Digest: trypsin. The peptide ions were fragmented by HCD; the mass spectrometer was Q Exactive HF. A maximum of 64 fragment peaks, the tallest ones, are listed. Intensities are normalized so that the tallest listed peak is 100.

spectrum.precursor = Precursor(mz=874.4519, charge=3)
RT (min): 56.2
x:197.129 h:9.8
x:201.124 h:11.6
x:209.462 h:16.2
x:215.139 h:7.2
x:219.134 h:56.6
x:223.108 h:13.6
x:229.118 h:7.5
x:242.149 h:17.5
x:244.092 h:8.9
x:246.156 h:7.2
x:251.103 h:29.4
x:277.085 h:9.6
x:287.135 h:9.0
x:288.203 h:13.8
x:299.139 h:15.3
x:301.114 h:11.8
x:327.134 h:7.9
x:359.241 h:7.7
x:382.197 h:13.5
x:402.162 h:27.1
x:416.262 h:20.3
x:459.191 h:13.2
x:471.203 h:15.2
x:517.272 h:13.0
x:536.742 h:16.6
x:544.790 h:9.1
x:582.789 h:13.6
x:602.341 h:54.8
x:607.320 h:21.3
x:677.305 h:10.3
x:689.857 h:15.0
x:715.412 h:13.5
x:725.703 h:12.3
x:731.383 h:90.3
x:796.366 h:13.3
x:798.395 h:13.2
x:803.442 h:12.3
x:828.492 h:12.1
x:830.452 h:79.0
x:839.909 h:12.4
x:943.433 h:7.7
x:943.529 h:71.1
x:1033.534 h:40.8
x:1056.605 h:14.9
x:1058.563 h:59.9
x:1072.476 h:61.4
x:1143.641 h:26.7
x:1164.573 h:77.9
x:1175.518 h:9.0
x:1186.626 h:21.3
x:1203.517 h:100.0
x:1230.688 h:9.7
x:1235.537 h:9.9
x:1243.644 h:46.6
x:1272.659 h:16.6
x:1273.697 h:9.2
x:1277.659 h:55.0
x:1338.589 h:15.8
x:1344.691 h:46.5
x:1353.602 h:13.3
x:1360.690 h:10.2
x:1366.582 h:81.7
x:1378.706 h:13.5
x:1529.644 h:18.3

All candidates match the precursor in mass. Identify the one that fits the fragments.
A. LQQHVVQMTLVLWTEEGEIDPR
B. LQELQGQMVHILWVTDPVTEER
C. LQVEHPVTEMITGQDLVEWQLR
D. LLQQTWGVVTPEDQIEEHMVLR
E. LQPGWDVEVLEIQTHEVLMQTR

Option C. How many b and y ions match? 1 for A, 5 for B, 21 for C, 1 for D and 1 for E.

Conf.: 99%
Ions assigned:
int. PV: 197.129
int. VT: 201.124
int. IT: 215.139
int. VE: 229.118
b2: 242.149
int. QD: 244.092
int. TGQ: 287.135
y2: 288.203
int. GQD: 301.114
int. TGQD: 402.162
y3: 416.262
b9(2+): 517.272
b10(2+): 582.789
y4: 602.341
b5: 607.320
b12(2+): 689.857
y5: 731.383
b7: 803.442
y6: 830.452
b15(2+): 839.909
y7: 943.529
b9: 1033.534
y8: 1058.563
b10: 1164.573
y9: 1186.626
y10: 1243.644
b11: 1277.659
y11: 1344.691
b12-H2O: 1360.690
b12: 1378.706
Probable co-eluting peptide: MTTHPVEFEMYYSL (2+, m/z 874.39): y2 219.134, y3 382.197, b4 471.203, b7 796.366, b8 943.433, b9 1072.476, b10 1203.517, b11 1366.582, b12 1529.644